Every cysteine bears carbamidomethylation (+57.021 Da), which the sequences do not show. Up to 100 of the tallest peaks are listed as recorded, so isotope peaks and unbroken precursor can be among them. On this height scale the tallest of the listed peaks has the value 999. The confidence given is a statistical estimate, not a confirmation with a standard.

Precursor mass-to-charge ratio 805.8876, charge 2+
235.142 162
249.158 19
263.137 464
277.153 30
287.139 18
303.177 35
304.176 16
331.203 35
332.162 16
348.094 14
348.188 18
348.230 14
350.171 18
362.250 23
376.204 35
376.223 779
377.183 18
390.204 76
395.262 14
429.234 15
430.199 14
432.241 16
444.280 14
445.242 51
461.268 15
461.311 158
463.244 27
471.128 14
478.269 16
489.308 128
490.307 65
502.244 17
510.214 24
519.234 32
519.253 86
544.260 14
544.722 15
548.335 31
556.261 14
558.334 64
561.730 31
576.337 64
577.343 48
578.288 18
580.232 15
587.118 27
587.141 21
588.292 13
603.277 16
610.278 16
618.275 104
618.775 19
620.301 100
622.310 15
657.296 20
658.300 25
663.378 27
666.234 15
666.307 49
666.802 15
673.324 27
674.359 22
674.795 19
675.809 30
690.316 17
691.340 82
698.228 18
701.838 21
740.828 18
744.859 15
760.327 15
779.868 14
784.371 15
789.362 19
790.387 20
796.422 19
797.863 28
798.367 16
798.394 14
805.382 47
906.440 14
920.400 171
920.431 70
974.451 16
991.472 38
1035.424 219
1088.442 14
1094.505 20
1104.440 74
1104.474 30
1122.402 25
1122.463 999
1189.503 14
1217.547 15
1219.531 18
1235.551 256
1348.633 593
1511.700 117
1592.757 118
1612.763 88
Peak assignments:
* 303.177 = y2
* 390.204 = y3
* 519.253 = y4
* 620.301 = y5
* 691.340 = y6
* 920.400 = y8
* 1035.424 = y9
* 1122.463 = y10
* 561.730 = y10^2+
* 1235.551 = y11
* 618.275 = y11^2+
* 1348.633 = y12
* 1511.700 = y13
* 263.137 = b2
* 376.223 = b3
* 489.308 = b4
* 576.337 = b5
* 920.431 = b8
* 991.472 = b9
* 603.277 = y5-17
* 673.324 = y6-18
* 1104.440 = y10-18
* 1217.547 = y11-18
* 666.307 = y12-17^2+
* 558.334 = b5-18
* 974.451 = b9-17
* 235.142 = a2
* 348.230 = a3
* 461.311 = a4
* 249.158 = int(YL-28)
* 277.153 = int(YL)
* 429.234 = int(LISD)
* 490.307 = b4 M+1
* 577.343 = b5 M+1
* 618.775 = y11^2+ M+1
Hits:
- VYLISDDNATESQR (99%)
Molecular formula: C67H107N19O27 | Theoretical neutral mass: 1609.7584 Da | Precursor error: +1.4 ppm | Matched intensity: 78% | Protein: Conserved hypothetical membrane protein (CCNA_00707, A0A0H3C6E7) | Organism: Caulobacter vibrioides | Neutral mass: 1609.761 Da | Order taken from the database: D7-N8, Q13-R14

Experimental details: Sampled organism(s): Caulobacter vibrioides NA1000. Sample details: strain: NA1000; medium: PYE. Protease: trypsin. What were the spectra measured on? timsTOF Pro.